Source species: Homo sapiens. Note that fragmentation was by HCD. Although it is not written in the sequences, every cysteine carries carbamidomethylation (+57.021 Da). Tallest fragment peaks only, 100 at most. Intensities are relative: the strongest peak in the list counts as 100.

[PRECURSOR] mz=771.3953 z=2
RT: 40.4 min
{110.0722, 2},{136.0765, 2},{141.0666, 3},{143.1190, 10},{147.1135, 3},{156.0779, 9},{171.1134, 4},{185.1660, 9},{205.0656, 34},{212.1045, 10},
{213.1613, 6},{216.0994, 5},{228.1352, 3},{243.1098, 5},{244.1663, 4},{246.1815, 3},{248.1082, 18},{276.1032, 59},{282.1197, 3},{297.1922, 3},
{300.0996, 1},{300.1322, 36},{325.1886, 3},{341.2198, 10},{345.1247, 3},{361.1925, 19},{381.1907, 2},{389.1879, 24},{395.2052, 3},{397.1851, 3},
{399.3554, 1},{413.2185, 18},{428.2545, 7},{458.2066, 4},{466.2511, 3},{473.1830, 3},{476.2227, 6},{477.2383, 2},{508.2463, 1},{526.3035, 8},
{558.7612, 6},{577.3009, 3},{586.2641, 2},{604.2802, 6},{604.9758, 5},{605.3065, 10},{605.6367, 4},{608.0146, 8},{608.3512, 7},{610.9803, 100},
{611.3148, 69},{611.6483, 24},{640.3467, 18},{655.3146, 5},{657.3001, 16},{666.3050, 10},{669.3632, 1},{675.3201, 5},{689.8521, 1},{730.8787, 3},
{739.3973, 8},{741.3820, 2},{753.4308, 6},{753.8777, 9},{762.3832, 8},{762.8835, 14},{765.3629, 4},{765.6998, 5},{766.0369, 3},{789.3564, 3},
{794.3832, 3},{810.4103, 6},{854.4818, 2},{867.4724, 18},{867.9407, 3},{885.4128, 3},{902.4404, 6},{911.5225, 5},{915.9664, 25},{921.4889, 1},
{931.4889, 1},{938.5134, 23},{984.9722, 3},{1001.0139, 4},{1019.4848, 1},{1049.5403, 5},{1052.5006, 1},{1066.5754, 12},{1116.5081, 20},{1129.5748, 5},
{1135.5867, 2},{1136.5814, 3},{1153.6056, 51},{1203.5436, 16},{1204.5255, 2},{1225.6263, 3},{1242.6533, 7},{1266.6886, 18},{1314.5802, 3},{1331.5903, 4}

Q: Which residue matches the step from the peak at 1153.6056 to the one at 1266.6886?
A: The spacing of 113.0830 matches leucine or isoleucine (L/I), whose residue mass is 113.0841.

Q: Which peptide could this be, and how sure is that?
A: M(ox)GAISQANINLIGSH [0.99]

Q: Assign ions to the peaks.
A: 110.0722 -> immonium H | 141.0666 -> b2-CH4SO | 143.1190 -> internal-IG-CO | 156.0779 -> y1 | 171.1134 -> internal-IG | 205.0656 -> b2 | 212.1045 -> b3-CH4SO | 216.0994 -> internal-SQ | 228.1352 -> internal-NI | 243.1098 -> y2 | 248.1082 -> a3 | 276.1032 -> b3 | 282.1197 -> y3-H2O | 300.1322 -> y3 | 325.1886 -> b4-CH4SO | 341.2198 -> internal-INL | 361.1925 -> a4 | 389.1879 -> b4 | 395.2052 -> y4-H2O | 413.2185 -> y4 | 458.2066 -> b5-H2O | 476.2227 -> b5 | 526.3035 -> y5 | 577.3009 -> y11 2+ | 586.2641 -> b6-H2O | 604.2802 -> b6 | 611.3148 -> b7-CH4SO | 640.3467 -> y6 | 657.3001 -> b7-H2O | 669.3632 -> y13 2+ | 675.3201 -> b7 | 739.3973 -> precursor-CH4SO 2+ | 753.4308 -> y7 | 762.3832 -> precursor-H2O 2+ | 762.8835 -> precursor-NH3 2+ | 789.3564 -> b8 | 867.4724 -> y8 | 885.4128 -> b9-NH3 | 902.4404 -> b9 | 921.4889 -> y9-NH3 | 938.5134 -> y9 | 1049.5403 -> y10-NH3 | 1066.5754 -> y10 | 1129.5748 -> b11 | 1135.5867 -> y11-H2O | 1136.5814 -> y11-NH3 | 1153.6056 -> y11 | 1225.6263 -> b12-NH3 | 1242.6533 -> b12 | 1266.6886 -> y12